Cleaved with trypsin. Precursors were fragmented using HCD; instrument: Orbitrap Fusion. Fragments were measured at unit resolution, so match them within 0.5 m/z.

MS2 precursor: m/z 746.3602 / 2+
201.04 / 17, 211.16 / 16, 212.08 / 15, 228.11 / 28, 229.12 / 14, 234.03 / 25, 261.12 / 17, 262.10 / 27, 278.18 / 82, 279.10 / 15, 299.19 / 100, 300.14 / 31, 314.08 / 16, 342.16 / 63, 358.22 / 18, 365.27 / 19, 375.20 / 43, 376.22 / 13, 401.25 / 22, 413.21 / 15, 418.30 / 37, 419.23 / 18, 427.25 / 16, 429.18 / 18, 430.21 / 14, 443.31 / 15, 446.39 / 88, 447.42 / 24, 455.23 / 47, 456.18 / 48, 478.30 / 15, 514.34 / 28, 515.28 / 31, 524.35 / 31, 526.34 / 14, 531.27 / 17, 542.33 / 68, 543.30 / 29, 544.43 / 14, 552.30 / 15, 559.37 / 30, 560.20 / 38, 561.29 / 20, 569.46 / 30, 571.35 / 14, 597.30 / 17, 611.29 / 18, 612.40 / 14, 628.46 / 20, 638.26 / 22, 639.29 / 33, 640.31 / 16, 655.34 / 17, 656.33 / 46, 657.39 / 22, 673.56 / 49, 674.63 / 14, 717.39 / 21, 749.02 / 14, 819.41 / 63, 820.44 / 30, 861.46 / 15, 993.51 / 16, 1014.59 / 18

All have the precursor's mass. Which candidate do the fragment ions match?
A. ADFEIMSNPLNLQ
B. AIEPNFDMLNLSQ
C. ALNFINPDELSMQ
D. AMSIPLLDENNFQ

The answer is C. Series b and y, matched ions: 0 for A, 3 for B, 9 for C and 0 for D.

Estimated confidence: firm, 99%
Ions assigned: 299.19 [b3+], 446.39 [b4+], 278.18 [y2+], 542.33 [b5-NH3+], 819.41 [y7+], 673.56 [b6+], 418.30 [a4+], 820.44 [y7+ iso1], 559.37 [b5+], 543.30 [b5-NH3+ iso1], 447.42 [b4+ iso1], 365.27 [y3+], 1014.59 [b9+], 429.18 [b4-NH3+], 261.12 [y2-NH3+], 655.34 [b6-H2O+], 478.30 [y4+], 674.63 [b6+ iso1]